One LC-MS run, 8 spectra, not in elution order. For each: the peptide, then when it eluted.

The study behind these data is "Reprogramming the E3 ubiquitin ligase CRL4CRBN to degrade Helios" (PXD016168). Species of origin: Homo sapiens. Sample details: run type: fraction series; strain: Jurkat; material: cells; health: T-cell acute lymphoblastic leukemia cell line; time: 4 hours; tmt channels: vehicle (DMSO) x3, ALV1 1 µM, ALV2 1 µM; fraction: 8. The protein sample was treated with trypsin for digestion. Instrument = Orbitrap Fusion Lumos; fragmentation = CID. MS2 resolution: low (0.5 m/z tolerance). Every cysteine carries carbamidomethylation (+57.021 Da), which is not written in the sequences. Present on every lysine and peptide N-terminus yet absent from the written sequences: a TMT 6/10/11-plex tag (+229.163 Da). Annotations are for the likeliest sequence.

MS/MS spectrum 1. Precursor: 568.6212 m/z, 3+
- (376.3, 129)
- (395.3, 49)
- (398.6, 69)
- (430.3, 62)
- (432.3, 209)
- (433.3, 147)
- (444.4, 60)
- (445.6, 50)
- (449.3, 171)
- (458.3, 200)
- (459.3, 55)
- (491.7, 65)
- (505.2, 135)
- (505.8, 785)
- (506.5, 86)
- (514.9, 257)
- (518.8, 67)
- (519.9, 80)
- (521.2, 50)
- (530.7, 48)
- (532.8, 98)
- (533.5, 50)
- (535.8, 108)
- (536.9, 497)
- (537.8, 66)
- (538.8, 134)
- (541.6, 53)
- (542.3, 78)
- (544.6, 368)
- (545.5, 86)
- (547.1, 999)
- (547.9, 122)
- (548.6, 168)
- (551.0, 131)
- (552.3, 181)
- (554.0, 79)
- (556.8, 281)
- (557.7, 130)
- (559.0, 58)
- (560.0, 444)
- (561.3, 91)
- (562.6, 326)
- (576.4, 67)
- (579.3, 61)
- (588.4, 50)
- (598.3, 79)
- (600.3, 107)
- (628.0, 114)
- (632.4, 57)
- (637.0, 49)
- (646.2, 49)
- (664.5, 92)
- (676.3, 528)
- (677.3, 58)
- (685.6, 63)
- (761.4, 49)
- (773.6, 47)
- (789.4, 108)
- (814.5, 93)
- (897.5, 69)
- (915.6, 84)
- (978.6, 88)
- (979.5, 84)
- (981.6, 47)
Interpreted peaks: 547.1 y(4), 505.8 b(8)-H2O++, 676.3 y(5), 562.6 prec-H2O+++, 514.9 b(8)++, 432.3 y(3), 458.3 b(7)++, 449.3 b(7)-H2O++, 628.0 b(10)-H2O++, 789.4 y(6), 814.5 b(6), 915.6 b(7), 554.0 y(9)++, 598.3 b(4), 897.5 b(7)-H2O, 430.3 b(2), 677.3 y(5) M+1, 395.3 y(6)++, 637.0 b(10)++
Top hit: VTPASETLEDPCR, probability 99%
Recorded at 47.5 min

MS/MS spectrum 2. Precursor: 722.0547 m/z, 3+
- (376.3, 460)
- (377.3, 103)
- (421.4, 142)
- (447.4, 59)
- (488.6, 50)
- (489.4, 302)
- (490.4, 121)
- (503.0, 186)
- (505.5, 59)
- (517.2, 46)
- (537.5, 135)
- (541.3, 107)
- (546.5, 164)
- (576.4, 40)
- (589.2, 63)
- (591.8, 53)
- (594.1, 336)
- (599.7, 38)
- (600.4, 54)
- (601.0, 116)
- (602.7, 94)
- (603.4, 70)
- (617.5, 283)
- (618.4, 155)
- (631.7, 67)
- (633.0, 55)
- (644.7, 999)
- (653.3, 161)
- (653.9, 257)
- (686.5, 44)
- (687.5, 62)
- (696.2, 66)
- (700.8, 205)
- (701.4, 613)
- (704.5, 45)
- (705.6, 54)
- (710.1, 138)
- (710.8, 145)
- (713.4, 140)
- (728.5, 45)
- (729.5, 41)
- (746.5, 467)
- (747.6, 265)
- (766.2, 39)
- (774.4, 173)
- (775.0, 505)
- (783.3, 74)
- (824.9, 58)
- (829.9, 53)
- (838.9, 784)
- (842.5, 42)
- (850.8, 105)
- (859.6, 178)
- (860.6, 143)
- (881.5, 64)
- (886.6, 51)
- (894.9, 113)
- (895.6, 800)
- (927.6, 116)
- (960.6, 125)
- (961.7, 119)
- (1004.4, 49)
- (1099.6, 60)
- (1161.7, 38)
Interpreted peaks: 838.9 b(12)++, 746.5 y(4), 376.3 y(1), 594.1 b(8)-H2O++, 489.4 y(2), 617.5 y(3), 747.6 y(4) M+1, 503.0 b(6)++, 859.6 y(5), 774.4 b(11)++, 546.5 b(7)++, 653.3 b(9)++, 421.4 b(5)++, 713.4 b(4), 710.1 b(10)++, 537.5 y(7)++ or b(7)-H2O++, 960.6 y(6), 490.4 y(2) M+1, 377.3 y(1) M+1, 602.7 b(8)++ or y(13)+++, 1004.4 b(6), 728.5 y(4)-H2O, 842.5 y(5)-NH3, 576.4 b(3)
Top hit: EGCHQYSLTIEQLK, probability 99%
Recorded at 91.0 min

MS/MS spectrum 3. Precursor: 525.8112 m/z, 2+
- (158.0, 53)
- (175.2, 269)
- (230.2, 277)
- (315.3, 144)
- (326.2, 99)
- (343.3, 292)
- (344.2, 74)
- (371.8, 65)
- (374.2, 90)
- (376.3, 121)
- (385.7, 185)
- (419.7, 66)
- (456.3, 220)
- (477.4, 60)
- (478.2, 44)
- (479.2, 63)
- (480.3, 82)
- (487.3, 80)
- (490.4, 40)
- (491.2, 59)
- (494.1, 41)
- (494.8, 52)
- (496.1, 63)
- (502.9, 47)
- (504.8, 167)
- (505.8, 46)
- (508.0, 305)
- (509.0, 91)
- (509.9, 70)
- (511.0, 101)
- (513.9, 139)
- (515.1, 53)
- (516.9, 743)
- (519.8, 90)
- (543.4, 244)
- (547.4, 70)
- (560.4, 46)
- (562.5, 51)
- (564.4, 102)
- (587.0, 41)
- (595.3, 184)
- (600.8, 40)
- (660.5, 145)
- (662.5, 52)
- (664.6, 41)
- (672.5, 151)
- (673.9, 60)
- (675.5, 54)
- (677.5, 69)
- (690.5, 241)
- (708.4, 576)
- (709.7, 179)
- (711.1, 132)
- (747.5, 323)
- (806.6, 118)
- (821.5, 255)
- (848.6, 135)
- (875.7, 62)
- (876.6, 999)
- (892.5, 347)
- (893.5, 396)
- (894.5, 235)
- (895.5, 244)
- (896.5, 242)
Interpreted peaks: 876.6 b(6), 516.9 prec-H2O++, 708.4 y(6), 747.5 b(5), 343.3 b(1), 175.2 y(1), 543.4 b(3), 690.5 b(4), 456.3 b(2), 595.3 y(5), 672.5 b(4)-H2O, 315.3 a(1), 848.6 a(6), 491.2 y(4)-NH3, 158.0 y(1)-NH3, 662.5 a(4), 490.4 y(4)-H2O
Top hit: LLSFGER, probability 98%
Recorded at 91.7 min

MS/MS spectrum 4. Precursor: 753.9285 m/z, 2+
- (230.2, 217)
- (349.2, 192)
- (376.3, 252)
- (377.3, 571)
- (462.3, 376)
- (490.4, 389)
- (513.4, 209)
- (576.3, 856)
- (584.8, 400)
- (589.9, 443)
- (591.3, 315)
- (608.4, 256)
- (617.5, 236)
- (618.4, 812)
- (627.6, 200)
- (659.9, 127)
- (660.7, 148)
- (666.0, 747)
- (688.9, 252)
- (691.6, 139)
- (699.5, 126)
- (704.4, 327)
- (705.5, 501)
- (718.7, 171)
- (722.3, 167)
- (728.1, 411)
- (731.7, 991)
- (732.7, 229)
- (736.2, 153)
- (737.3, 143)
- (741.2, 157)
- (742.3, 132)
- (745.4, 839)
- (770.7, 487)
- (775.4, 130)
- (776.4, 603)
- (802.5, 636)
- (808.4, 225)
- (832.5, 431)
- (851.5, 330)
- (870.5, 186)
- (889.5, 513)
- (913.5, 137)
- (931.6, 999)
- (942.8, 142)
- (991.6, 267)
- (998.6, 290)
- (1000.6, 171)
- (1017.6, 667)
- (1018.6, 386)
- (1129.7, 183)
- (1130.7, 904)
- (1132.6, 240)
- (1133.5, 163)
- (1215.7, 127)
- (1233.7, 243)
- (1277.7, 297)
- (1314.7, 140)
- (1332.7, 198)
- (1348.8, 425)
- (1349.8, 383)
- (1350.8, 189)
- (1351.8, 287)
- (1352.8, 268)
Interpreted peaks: 931.6 b(6), 1130.7 y(10), 576.3 y(5), 618.4 b(3), 1017.6 y(9), 802.5 b(5), 776.4 y(7), 377.3 b(1), 889.5 y(8), 705.5 y(6), 490.4 b(2), 462.3 a(2), 1233.7 b(9), 1132.6 b(8), 1332.7 b(10), 349.2 a(1), 1000.6 b(7)-H2O or y(9)-NH3, 1133.5 b(8) M+1, 1314.7 b(10)-H2O, 1215.7 b(9)-H2O
Top hit: FLQLAESNTVR, probability 99%
Recorded at 110.9 min

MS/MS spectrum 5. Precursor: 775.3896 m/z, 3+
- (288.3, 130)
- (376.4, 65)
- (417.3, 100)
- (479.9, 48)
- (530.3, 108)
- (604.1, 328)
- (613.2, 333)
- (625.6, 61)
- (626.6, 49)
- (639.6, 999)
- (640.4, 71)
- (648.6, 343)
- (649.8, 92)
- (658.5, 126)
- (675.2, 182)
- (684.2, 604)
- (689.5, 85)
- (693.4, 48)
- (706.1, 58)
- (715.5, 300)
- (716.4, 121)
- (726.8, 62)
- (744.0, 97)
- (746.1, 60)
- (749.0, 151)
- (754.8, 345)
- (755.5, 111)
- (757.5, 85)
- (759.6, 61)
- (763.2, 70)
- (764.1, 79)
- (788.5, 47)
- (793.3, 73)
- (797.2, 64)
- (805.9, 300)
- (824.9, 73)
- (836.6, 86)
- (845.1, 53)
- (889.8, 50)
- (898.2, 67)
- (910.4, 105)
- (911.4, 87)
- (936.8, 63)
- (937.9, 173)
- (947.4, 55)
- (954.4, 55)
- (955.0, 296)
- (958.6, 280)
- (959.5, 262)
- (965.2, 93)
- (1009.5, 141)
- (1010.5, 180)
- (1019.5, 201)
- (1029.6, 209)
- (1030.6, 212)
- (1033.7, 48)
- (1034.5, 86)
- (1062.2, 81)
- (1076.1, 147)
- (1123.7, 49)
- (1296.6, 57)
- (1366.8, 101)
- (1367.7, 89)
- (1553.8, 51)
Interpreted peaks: 639.6 b(9)-H2O++, 684.2 b(10)++, 648.6 b(9)++, 715.5 y(6), 805.9 b(12)++, 958.6 y(8), 1029.6 y(9), 1019.5 b(16)++, 1009.5 b(6), 288.3 y(2), 658.5 y(5), 716.4 y(6) M+1, 755.5 y(14)-H2O++ or y(7)-NH3, 530.3 y(4), 910.4 b(5), 1366.8 b(10), 417.3 y(3), 1367.7 b(10) M+1, 824.9 b(13)-H2O++, 898.2 b(14)++, 1123.7 b(7), 479.9 y(8)++
Top hit: YCEDIVNTAAWGGQLELR, probability 99%
Recorded at 167.2 min

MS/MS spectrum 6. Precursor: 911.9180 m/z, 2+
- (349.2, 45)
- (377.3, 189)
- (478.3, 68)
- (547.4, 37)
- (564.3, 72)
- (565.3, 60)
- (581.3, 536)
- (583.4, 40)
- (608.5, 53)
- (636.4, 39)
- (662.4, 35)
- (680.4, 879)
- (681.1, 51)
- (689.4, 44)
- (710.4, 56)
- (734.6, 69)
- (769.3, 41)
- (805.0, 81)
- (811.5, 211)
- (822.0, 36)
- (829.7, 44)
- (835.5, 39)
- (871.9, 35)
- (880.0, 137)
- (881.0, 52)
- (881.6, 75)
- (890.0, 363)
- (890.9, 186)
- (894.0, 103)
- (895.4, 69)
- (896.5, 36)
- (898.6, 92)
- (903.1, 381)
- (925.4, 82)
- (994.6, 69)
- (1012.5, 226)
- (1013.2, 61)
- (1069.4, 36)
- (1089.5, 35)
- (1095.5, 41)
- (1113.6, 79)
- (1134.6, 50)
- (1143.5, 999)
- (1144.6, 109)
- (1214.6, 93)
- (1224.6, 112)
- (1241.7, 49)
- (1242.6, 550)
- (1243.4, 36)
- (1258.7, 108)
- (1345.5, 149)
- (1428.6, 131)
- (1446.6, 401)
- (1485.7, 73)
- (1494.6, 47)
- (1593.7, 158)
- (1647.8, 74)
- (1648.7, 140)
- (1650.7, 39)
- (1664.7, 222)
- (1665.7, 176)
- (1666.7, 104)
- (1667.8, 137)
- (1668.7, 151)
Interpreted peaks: 1143.5 y(9), 680.4 b(4), 1242.6 b(9), 581.3 y(4), 1446.6 y(12), 903.1 prec-H2O++, 1012.5 y(8) or b(7), 811.5 b(5) or y(6), 377.3 b(1), 1345.5 y(11), 1648.7 b(12), 1428.6 b(10), 1224.6 b(9)-H2O, 1144.6 y(9) M+1, 1258.7 y(10), 1214.6 a(9), 898.6 b(6), 925.4 y(7), 1113.6 b(8), 1485.7 b(11), 564.3 y(4)-NH3, 478.3 b(2), 565.3 b(3), 710.4 y(5), 349.2 a(1), 1095.5 b(8)-H2O, 547.4 b(3)-H2O, 1243.4 b(9) M+1, 662.4 b(4)-H2O
Top hit: FTSDMSNTEWGYR, probability 99%
Recorded at 98.8 min

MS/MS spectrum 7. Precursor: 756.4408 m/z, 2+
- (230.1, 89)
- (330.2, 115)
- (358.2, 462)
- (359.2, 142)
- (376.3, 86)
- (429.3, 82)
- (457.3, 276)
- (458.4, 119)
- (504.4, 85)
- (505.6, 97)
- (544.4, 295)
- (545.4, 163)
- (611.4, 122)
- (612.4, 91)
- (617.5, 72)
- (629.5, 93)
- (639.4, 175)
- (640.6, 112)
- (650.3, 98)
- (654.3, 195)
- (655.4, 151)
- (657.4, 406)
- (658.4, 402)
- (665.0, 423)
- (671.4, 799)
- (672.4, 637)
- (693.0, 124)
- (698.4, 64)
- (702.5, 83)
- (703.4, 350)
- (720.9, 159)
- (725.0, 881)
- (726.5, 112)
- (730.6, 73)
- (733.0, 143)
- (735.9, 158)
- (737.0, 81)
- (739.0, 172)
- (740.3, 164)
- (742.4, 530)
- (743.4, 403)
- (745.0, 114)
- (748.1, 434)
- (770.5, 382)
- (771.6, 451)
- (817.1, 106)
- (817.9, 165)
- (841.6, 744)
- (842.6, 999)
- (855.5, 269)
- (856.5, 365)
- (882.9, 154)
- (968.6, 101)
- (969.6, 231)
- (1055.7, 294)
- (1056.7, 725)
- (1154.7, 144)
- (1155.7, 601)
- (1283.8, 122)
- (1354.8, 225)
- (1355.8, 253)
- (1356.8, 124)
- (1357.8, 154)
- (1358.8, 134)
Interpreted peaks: 671.4 y(6), 841.6 b(6), 742.4 y(7), 358.2 b(1), 657.4 b(4), 770.5 b(5), 544.4 b(3), 1055.7 y(10), 457.3 b(2), 855.5 y(8), 654.3 y(6)-NH3, 639.4 b(4)-H2O, 1154.7 y(11), 359.2 b(1) M+1, 330.2 a(1), 968.6 y(9), 629.5 a(4), 429.3 a(2)
Top hit: QVSLIAPPQSSR, probability 99%
Recorded at 63.5 min

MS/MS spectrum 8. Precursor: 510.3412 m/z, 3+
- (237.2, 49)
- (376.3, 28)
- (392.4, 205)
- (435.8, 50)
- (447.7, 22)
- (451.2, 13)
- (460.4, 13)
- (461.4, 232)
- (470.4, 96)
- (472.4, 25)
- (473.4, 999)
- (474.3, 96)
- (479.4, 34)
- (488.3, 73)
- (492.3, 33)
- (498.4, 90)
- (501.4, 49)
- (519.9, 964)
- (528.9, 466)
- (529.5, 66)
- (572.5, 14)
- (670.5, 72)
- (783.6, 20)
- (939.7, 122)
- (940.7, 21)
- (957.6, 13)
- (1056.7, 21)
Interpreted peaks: 473.4 y(2), 519.9 b(8)-H2O++, 528.9 b(8)++, 392.4 b(5)++, 939.7 b(7)-H2O, 470.4 b(7)-H2O++, 474.3 y(2) M+1, 670.5 b(4), 529.5 a(3), 435.8 b(6)++, 237.2 y(2)++, 479.4 b(7)++, 376.3 y(1), 940.7 b(7)-H2O M+1, 1056.7 b(8), 783.6 b(5), 572.5 y(3), 957.6 b(7)
Top hit: TLLLLSSVPK, probability 99%
Recorded at 175.9 min